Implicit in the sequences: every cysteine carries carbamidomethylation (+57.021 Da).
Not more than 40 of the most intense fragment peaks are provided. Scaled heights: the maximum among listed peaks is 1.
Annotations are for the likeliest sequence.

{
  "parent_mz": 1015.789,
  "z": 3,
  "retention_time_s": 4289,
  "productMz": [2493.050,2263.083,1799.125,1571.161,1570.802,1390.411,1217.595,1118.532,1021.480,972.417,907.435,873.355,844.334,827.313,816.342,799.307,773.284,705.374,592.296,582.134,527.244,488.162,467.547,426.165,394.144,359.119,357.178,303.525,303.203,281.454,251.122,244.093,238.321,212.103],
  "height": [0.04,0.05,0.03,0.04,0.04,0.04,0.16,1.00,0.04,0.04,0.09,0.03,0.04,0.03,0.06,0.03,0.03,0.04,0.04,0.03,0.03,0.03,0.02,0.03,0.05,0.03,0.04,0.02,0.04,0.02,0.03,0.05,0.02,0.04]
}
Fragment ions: [(303.203, "y3 +GVK"), (592.296, "y6 +SSD"), (705.374, "y7 +L"), (907.435, "y9 +SD"), (1021.480, "y10 +N"), (1118.532, "y11 +P"), (1217.595, "y12 +V"), (394.144, "b3 +MFD"), (773.284, "b6 +YTD"), (251.122, "a2"), (212.103, "internal PN"), (244.093, "internal DQ"), (357.178, "internal IDQ"), (359.119, "internal DQD"), (426.165, "internal FDY"), (488.162, "internal DQDE"), (527.244, "internal PNSDL")]
Shortlist:
1. MFDYTDVIDQDENEIVPNSDLSSDGVK (0.90)
Modified residues: none | Formula: C129H197N31O52S | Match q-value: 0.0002 | Protein's organism: Schistosoma mansoni | Observed mass: 3044.345 Da | Order taken from the database: M1-D3, Y4-D6, V7-I15, S19-D20, S22-D24, G25-K27

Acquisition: Material from Schistosoma mansoni was analysed. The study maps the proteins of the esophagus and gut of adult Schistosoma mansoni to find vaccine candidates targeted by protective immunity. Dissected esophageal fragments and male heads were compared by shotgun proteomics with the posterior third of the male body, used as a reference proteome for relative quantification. Experimental condition: material: esophageal fragment; time: adult, 45 days after mouse infection. Protease: trypsin.